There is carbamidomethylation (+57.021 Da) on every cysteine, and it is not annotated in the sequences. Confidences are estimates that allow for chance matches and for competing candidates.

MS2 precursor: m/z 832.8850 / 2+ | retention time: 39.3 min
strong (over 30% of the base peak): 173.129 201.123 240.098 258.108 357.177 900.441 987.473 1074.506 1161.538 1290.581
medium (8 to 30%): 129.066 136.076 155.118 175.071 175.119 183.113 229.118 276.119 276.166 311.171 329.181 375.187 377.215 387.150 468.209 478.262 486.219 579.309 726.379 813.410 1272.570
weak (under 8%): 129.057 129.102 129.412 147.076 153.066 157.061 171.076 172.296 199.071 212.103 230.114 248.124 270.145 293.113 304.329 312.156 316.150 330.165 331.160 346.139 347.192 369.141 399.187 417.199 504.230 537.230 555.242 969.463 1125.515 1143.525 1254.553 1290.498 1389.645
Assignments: 147.076 a2+, 157.061 b2-H2O+, 173.129 internal-TV-CO, 175.071 b2+, 175.119 y1+, 183.113 internal-TV-H2O, 201.123 internal-TV, 229.118 internal-VE, 248.124 a3+, 258.108 b3-H2O+, 276.119 b3+, 276.166 y2+, 312.156 internal-TVE-H2O, 316.150 internal-VES, 330.165 internal-TVE, 347.192 a4+, 357.177 b4-H2O+, 375.187 b4+, 377.215 y3+, 417.199 internal-STVE, 478.262 y4+, 486.219 b5-H2O+, 504.230 b5+, 579.309 y5+, 726.379 y6+, 813.410 y7+, 900.441 y8+, 969.463 y9-H2O+, 987.473 y9+, 1074.506 y10+, 1143.525 y11-H2O+, 1161.538 y11+, 1272.570 y12-H2O+, 1290.581 y12+, 1389.645 y13+
Possible identities:
1) SSTVESSSSSFTTTTR | near certain
PTMs: none; Intensity explained: 80%; Cleavages seen: 14 of 15; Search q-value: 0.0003; Termini: one end was not made by the enzyme; Stretches of unproven order: none

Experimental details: Peptides were produced with trypsin as the protease. Spectrometer: Q Exactive.